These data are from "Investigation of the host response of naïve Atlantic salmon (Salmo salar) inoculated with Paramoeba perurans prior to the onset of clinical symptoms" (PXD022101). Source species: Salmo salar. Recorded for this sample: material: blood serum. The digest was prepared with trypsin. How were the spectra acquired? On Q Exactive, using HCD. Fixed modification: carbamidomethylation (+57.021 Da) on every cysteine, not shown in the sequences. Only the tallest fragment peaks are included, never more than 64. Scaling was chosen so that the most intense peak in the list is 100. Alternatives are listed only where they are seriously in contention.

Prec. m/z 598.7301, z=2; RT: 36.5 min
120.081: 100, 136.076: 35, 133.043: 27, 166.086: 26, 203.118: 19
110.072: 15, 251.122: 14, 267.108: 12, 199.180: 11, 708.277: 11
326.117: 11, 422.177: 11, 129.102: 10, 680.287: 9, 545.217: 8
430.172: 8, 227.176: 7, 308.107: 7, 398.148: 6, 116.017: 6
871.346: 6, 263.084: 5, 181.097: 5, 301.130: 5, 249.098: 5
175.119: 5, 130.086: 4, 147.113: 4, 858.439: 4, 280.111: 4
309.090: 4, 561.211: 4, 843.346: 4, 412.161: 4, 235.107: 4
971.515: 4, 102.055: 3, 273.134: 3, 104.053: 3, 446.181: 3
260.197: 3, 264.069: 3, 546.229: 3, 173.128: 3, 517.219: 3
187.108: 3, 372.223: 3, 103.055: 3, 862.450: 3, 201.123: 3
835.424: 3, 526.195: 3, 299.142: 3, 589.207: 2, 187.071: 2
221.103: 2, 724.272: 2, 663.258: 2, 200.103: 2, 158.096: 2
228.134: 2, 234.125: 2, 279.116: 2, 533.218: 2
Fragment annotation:
| m/z | ion |
|---|---|
| 120.081 | immonium F |
| 136.076 | immonium Y |
| 133.043 | immonium C(cam) |
| 166.086 | y1 |
| 110.072 | immonium H |
| 251.122 | a2 |
| 267.108 | EH internal |
| 708.277 | b5 |
| 326.117 | y2 |
| 680.287 | a5 |
| 545.217 | b4 |
| 430.172 | EHY internal |
| 308.107 | y2-H2O |
| 398.148 | MEH internal |
| 871.346 | b6 |
| 301.130 | HY internal |
| 249.098 | EH-H2O internal |
| 561.211 | MEHY internal |
| 843.346 | a6 |
| 412.161 | EHY-H2O internal |
| 102.055 | immonium E |
| 273.134 | HY-CO internal |
| 104.053 | immonium M |
| 517.219 | a4 |
| 279.116 | b2 |
Match: FMEHYYCF [95%]
Chemical formula: C57H69N11O14S2; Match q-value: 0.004; Protein match: Hemopexin (hpxa, A0A1S3PQV6); Protein positions: 207-214; Neutral mass: 1195.446 Da; Termini: one end was not made by the enzyme; Order not fixed by the main ion series: F1-M2, E3-H4